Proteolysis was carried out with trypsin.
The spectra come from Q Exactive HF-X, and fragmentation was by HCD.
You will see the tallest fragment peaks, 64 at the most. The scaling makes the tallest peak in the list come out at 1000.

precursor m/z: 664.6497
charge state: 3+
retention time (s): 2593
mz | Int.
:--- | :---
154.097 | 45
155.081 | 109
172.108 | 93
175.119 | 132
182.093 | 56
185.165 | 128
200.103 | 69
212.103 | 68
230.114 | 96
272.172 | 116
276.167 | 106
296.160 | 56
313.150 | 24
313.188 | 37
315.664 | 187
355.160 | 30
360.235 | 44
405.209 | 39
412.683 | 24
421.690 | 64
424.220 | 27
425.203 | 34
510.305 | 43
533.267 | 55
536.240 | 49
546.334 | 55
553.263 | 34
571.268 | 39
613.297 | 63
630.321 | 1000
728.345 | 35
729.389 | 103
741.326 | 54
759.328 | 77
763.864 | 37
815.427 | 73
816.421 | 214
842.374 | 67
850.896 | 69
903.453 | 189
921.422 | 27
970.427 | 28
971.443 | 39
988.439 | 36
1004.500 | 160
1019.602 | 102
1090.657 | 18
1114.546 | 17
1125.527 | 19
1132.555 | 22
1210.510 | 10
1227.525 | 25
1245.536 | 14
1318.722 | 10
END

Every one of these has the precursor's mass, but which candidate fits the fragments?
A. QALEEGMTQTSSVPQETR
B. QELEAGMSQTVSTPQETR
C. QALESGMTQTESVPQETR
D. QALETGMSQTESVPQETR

Answer: A

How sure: 0.99
Peak identities: a2 at 172.108, y1 at 175.119, b2-H2O at 182.093, b2 at 200.103, internal TQ-H2O at 212.103, internal TQ at 230.114, y2 at 276.167, b3-NH3 at 296.160, b3 at 313.188, y5(2+) at 315.664, internal PQE at 355.160, y3 at 405.209, b4-H2O at 424.220, b4-NH3 at 425.203, y4 at 533.267, b5-H2O at 553.263, b5 at 571.268, y5-NH3 at 613.297, y5 at 630.321, y6 at 729.389, b7-H2O at 741.326, b7 at 759.328, y7 at 816.421, b8-H2O at 842.374, y8 at 903.453, b9-H2O at 970.427, b9 at 988.439, y9 at 1004.500, y10-H2O at 1114.546, y10 at 1132.555, b12-H2O at 1245.536